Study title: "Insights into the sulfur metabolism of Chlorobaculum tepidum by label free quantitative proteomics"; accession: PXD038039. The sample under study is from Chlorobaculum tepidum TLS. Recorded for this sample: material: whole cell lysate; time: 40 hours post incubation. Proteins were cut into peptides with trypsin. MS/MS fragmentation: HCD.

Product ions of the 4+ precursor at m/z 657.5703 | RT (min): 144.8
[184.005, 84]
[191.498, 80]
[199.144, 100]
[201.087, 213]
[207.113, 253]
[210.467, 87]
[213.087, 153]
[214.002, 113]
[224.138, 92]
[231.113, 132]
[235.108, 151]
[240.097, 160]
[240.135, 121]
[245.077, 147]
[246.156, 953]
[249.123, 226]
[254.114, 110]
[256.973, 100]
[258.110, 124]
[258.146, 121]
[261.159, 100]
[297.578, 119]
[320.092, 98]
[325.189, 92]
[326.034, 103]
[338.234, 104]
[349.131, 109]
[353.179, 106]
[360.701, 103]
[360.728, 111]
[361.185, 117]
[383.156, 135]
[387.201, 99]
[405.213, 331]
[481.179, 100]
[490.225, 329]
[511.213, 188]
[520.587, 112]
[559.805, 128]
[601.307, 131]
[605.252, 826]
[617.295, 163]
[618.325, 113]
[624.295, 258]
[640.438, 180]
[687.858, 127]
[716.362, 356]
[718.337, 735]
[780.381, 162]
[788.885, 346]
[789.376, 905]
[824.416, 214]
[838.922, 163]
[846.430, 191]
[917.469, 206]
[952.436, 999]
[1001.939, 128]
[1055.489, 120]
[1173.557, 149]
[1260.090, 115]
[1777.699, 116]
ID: KEFPDVKLEDFGNGVYALDEDAR - 0.99
PTMs: none
Formula: C117H175N29O40
Calculated monoisotopic mass: 2626.2551 Da
Error: -1.1 ppm
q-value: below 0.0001
Labelled peaks: y8 at 952.436; y2 at 246.156; y7 at 789.376; y5 at 605.252; y6 at 718.337; b6 at 716.362; b14++ at 788.885; b3 at 405.213; y4 at 490.225; internal YA-CO at 207.113; b5 at 617.295; internal PD at 213.087; internal YA at 235.108; internal ED at 245.077; b10++ at 601.307; b2 at 258.146; b2-H2O at 240.135; y3 at 361.185; b3-H2O at 387.201